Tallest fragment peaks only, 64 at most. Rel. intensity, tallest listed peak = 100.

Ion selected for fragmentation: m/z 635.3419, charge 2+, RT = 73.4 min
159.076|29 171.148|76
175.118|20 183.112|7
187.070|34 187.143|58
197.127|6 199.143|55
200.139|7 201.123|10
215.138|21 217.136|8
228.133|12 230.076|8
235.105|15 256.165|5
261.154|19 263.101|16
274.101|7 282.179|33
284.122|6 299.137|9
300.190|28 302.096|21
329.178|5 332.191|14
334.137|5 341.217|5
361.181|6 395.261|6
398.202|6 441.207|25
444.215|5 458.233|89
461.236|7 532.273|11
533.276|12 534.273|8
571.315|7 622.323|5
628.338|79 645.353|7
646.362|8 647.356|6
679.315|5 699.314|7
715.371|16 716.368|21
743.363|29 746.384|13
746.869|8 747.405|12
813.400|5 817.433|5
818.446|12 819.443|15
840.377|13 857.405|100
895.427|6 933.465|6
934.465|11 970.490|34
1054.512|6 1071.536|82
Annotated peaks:
mz,ion
857.405,y8
458.233,y4
1071.536,y10
628.338,y6
171.148,a2
187.143,int(TL-CO)
199.143,b2
187.070,int(GE)
970.490,y9
282.179,b3-H2O
743.363,y7
159.076,int(GE-CO)
300.190,b3
441.207,y4-NH3
215.138,int(TL)
175.118,y1
840.377,y8-NH3
228.133,int(LN)
201.123,int(VT)
230.076,int(ND)
200.139,int(LN-CO)
183.112,int(VT-H2O)
571.315,y5
1054.512,y10-NH3
395.261,b4-H2O
197.127,int(TL-H2O)
361.181,y3
284.122,int(PGE)
329.178,int(TLN)
Suggested sequence: VVTLNDGLPGER [99%]
Theoretical neutral mass: 1268.6725 Da
Precursor error: -2.5 ppm

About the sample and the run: Peptides were produced with trypsin as the protease. MS instrument: Q Exactive.